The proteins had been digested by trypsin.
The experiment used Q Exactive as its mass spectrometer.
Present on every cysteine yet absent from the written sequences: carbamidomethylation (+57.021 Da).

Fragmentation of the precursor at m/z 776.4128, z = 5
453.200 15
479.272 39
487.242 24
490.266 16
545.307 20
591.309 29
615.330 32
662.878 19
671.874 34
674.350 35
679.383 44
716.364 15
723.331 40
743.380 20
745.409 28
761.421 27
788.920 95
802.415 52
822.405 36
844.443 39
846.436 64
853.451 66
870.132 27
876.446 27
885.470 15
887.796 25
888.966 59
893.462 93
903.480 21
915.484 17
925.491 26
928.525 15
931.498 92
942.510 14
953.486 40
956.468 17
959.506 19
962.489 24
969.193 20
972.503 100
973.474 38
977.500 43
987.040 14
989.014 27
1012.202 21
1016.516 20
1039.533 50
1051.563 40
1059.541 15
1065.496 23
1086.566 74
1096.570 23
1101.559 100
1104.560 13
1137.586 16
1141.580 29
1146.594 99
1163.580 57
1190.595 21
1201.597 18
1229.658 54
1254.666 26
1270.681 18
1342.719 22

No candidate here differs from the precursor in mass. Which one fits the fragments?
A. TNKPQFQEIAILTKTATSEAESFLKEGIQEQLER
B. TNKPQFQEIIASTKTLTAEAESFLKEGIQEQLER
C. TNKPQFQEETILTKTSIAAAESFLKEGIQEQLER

Choice B (TNKPQFQEIIASTKTLTAEAESFLKEGIQEQLER).

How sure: very strong, 99%
Peak labels: 487.242 [b(8)++]; 545.307 [y(4)]; 591.309 [b(10)-H2O++]; 615.330 [y(10)++]; 671.874 [y(11)++]; 674.350 [y(5)]; 716.364 [b(6)]; 743.380 [PQFQEI internal]; 745.409 [y(12)++]; 788.920 [y(13)++]; 802.415 [y(6)]; 844.443 [b(7)]; 853.451 [y(14)++]; 870.132 [y(23)+++]; 888.966 [y(15)++]; 915.484 [y(7)]; 931.498 [y(25)+++]; 942.510 [b(17)-H2O++]; 953.486 [y(16)++]; 969.193 [y(26)+++]; 972.503 [y(8)]; 973.474 [b(8)]; 987.040 [b(18)++]; 989.014 [y(17)++]; 1012.202 [y(27)+++]; 1039.533 [y(18)++]; 1051.563 [b(19)++]; 1086.566 [b(9)]; 1101.559 [y(9)]; 1137.586 [y(20)-H2O++]; 1146.594 [y(20)++]; 1229.658 [y(10)]; 1270.681 [b(11)]; 1342.719 [y(11)]